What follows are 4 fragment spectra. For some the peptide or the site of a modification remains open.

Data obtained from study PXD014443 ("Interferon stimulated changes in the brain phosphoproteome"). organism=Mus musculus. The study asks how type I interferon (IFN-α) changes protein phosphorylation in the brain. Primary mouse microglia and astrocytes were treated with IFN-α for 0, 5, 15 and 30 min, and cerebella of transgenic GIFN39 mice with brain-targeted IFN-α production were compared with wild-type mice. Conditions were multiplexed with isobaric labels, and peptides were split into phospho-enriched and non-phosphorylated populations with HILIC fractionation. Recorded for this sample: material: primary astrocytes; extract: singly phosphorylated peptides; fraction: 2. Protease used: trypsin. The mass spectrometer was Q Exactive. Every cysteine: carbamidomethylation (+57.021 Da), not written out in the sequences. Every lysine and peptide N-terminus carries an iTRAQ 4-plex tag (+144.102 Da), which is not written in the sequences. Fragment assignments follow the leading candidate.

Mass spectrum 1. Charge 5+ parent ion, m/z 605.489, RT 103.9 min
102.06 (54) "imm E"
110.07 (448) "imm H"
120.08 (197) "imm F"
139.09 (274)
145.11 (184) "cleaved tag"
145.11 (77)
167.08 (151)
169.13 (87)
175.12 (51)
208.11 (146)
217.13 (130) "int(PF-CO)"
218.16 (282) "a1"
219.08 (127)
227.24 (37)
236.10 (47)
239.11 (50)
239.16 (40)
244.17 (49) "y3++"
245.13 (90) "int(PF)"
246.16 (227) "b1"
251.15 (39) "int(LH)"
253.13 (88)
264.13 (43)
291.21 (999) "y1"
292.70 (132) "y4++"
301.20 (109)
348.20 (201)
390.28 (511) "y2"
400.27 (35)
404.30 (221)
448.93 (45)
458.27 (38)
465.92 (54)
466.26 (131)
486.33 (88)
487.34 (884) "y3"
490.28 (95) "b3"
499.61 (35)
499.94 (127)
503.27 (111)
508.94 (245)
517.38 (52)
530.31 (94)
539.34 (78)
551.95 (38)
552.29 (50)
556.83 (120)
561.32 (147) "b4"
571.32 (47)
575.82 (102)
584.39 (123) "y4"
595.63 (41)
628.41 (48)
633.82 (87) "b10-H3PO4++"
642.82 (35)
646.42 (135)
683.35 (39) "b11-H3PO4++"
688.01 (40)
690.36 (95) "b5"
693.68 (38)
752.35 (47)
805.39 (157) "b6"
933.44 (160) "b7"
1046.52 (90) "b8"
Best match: TPFAEDQLHT(+79.97)VPERS(+79.97)PENSPPVK (possible, 45%); TPFAEDQLHT(+79.97)VPERSPENS(+79.97)PPVK (possible, 40%); TPFAEDQLHTVPERS(+79.97)PENS(+79.97)PPVK (unlikely, 15%)
The fragments leave the site open.

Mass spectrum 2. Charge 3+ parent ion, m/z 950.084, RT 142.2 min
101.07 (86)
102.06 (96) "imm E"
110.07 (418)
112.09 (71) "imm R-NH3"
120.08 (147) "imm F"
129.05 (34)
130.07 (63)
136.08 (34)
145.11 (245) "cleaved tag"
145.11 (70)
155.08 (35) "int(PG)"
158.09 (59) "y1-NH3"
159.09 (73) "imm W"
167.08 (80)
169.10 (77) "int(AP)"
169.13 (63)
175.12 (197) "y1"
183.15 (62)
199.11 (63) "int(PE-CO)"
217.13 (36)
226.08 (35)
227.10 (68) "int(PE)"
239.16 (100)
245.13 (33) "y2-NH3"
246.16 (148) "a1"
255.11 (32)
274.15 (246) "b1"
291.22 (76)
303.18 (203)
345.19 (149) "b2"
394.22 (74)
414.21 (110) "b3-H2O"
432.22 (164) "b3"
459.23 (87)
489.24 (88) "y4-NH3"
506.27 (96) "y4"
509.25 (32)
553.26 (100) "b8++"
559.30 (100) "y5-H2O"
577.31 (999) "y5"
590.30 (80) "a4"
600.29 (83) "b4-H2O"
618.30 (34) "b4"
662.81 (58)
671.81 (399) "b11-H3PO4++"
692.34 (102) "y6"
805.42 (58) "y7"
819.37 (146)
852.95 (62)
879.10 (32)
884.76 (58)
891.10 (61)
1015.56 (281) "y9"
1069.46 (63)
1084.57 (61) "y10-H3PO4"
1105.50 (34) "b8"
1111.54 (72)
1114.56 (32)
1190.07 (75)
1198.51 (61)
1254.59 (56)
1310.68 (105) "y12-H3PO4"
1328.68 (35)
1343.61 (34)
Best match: EASWSEDRPGT(+79.97)PES(+79.97)PLLDAPFSR (confident, 98%)
Formula: C115[13C]3H180N31[15N]O46P2
Theoretical neutral mass: 2847.2276 Da

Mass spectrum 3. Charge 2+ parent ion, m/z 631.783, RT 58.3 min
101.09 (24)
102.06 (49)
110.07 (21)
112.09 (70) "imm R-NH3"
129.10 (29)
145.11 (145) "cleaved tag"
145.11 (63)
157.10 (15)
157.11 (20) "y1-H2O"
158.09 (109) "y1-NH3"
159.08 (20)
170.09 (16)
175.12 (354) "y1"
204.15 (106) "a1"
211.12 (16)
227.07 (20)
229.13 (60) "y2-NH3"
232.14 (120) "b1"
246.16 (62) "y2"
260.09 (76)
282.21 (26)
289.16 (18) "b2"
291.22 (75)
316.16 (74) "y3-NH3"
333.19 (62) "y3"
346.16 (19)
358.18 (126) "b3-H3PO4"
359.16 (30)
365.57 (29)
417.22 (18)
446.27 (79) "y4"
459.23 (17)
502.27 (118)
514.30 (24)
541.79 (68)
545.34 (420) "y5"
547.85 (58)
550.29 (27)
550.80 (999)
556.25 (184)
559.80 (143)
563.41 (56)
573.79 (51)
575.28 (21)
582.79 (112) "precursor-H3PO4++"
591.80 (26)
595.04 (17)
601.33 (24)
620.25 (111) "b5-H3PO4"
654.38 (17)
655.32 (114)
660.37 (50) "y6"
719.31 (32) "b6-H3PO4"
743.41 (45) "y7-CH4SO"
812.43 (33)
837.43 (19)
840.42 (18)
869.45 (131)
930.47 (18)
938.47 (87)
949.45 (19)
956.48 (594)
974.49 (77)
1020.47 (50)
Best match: SGS(+79.97)M(+15.99)DVISAR (confident, 99%)
Formula: C44[13C]3H84N14[15N]O21PS
Theoretical neutral mass: 1261.5496 Da

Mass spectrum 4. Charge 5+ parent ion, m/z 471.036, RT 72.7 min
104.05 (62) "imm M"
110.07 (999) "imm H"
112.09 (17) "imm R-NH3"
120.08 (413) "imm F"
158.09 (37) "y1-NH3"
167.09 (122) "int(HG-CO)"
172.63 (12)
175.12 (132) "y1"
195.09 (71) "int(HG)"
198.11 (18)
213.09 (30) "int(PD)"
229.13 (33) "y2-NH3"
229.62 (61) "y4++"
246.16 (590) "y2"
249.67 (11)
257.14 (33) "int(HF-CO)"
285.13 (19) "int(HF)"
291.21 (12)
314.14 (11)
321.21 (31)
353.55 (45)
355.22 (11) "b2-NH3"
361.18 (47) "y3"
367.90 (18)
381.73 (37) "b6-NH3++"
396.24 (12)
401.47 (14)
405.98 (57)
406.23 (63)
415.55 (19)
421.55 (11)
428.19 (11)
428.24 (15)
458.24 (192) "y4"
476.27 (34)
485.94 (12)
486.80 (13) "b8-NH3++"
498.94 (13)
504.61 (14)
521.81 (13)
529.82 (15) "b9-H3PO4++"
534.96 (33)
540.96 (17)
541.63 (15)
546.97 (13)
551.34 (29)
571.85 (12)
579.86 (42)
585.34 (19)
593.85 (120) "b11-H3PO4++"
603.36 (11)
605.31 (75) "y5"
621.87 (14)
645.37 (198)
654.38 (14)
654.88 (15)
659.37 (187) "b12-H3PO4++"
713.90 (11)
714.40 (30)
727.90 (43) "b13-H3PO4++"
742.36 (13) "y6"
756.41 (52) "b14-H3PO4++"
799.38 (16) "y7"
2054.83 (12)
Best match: RAPGPRPLS(+79.97)AGMHGHFPDAR (confident, 99%)
Formula: C96[13C]3H156N34[15N]O28PS
Theoretical neutral mass: 2350.1388 Da